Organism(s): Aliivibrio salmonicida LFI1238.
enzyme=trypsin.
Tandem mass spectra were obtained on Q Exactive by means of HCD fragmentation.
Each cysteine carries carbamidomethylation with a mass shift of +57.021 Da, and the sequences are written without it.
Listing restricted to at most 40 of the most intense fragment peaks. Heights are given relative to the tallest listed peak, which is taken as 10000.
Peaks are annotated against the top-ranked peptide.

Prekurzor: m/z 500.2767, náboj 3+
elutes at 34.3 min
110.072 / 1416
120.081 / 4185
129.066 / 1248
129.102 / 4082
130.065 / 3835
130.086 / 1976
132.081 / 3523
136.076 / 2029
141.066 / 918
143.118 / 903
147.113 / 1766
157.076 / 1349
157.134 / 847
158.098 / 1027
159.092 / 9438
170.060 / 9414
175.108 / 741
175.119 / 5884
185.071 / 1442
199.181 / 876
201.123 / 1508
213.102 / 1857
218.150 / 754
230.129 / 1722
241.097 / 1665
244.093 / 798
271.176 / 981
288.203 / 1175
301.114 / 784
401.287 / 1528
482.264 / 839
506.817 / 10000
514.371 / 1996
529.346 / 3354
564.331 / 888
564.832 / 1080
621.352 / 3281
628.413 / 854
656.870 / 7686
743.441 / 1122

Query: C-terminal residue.
The residue is arginine (R).

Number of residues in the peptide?
Number of residues: 12.

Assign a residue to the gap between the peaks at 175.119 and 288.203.
Subtraction gives 113.084, which matches the residue mass of leucine or isoleucine (L/I) (113.084).

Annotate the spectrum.
W immonium = 159.092, y1 = 175.119, a2 = 230.129, y2-NH3 = 271.176, y2 = 288.203, internal AND = 301.114, y3 = 401.287, y8^2 = 506.817, y4 = 514.371, y9^2 = 564.331, y9^2 13C = 564.832, y10^2 = 621.352, y11^2 = 656.870, y6 = 743.441

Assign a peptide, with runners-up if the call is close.
1) WANDIRNDLLIR [high, 99%]

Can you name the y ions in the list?
y1, y2, y3, y4, y6, y8, y9, y10 and y11.

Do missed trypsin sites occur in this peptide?
Yes, 1: after R6.

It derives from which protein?
Lipoprotein (VSAL_II0370, B6EQZ4), residues 79 to 90.